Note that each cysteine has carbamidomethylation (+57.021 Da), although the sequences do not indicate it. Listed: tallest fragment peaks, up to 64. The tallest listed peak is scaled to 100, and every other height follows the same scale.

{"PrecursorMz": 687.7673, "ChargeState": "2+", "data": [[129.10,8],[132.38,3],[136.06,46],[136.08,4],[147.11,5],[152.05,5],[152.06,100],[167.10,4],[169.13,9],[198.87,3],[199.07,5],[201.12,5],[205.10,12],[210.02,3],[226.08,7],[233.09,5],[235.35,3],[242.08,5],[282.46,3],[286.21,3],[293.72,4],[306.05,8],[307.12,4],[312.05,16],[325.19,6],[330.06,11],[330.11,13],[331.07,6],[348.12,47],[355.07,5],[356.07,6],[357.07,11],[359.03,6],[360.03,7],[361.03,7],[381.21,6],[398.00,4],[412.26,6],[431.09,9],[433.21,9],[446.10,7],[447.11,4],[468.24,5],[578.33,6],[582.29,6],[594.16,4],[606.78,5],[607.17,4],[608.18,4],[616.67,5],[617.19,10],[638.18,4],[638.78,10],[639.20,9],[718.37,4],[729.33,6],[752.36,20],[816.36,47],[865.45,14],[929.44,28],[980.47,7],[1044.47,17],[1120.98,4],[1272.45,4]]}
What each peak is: b3-H3PO4 = 348.12, y7 = 816.36, y8 = 929.44, y7-CH4SO = 752.36, y9 = 1044.47, y8-CH4SO = 865.45, p-H3PO4++ = 638.78, y1-H2O = 129.10, b3 = 446.10, y9-CH4SO = 980.47, b2 = 331.07, y5 = 582.29, y6 = 729.33, y3 = 381.21, y1 = 147.11, b2-H3PO4 = 233.09, y4 = 468.24, immonium Y = 136.08
First choice: S[+79.9663]YDISM[+15.9949]NSSFK, 99%
Modified residues: phosphorylation on S1 and oxidation on M6
Formula: C55H84N13O24PS
Calculated mass: 1373.5210 Da
Precursor error: -0.7 ppm
Explained intensity: 37%
Observed mass: 1373.520 Da
Order not fixed by the main ion series: S1-Y2, S9-F10

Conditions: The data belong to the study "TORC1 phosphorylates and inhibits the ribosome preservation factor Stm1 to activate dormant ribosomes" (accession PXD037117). Species in the dataset: Saccharomyces cerevisiae and Homo sapiens. Recorded for this sample: extract: phosphopeptides (Fe(III)-IMAC enrichment). Run on Orbitrap Fusion Lumos.